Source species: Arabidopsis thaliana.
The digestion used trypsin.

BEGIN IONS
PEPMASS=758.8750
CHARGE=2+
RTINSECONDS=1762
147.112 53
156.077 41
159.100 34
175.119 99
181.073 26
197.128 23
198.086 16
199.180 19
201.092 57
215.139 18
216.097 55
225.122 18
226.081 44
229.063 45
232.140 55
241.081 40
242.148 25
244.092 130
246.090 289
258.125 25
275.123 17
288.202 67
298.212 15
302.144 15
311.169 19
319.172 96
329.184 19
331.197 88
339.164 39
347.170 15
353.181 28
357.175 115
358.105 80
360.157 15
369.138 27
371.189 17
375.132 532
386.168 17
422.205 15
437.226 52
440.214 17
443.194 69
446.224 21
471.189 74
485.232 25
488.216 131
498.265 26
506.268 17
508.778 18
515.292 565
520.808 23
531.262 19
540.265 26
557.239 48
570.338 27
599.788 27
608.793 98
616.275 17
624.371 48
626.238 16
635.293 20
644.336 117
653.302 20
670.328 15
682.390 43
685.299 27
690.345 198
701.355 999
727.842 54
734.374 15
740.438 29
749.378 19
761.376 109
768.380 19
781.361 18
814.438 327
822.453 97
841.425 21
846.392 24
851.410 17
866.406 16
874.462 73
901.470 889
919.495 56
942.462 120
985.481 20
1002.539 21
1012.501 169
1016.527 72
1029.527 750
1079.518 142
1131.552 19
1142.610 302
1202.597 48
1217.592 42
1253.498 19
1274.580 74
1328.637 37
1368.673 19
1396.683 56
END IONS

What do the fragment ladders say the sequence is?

The precursor ion at m/z 758.8750 carries charge 2+, so its neutral mass is 1515.735 Da.

The y series goes from the C-terminus, and its starting value is water plus a proton (19.018):
y1 175.119: +156.101 = R
y2 232.140: +57.021 = G
y3 319.172: +87.032 = S
y5 515.292: +196.120 = tentatively P + V, order unknown
y6 644.336: +129.044 = E
y7 701.355: +57.019 = G
y8 814.438: +113.083 = L/I
y9 901.470: +87.032 = S
y10 1029.527: +128.057 = Q
y11 1142.610: +113.083 = L/I
The whole peptide (MH+) lies 374.13 above the last y ion, matching a stretch that the mass alone does not identify

The b series goes from the N-terminus, and its starting value is a proton (1.007):
b2 246.090: +245.083 = tentatively M + N, order unknown
b3 375.132: +129.042 = E
b4 488.216: +113.084 = L/I
b5 616.275: +128.059 = Q

That gives <gap 245.083>ELQSLGE<gap 196.120>SGR; these steps do not settle the rest. Leu and Ile weigh the same, so both are written L.

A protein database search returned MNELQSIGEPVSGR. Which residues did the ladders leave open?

245.083 = MN (calculated 245.083)
196.120 = PV (calculated 196.121)
Peptide mass: 1515.735 Da (calculated).

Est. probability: 99%
Assigned peaks:
175.119,y1
197.128,int(PV)
198.086,int(QS-H2O)
216.097,int(QS)
226.081,int(NE-H2O)
229.063,b2-NH3
232.140,y2
242.148,int(LQ)
244.092,int(NE)
246.090,b2
302.144,y3-NH3
311.169,int(LQS-H2O)
319.172,y3
329.184,int(LQS)
339.164,int(NEL-H2O)
353.181,int(ELQ-H2O)
357.175,int(NEL)
358.105,b3-NH3
371.189,int(ELQ)
375.132,b3
471.189,b4-NH3
485.232,int(NELQ)
488.216,b4
498.265,y5-NH3
506.268,y10-H2O++
515.292,y5
616.275,b5
644.336,y6
685.299,b6-H2O
701.355,y7
814.438,y8
901.470,y9
1012.501,y10-NH3
1029.527,y10
1142.610,y11
1368.673,y13-NH3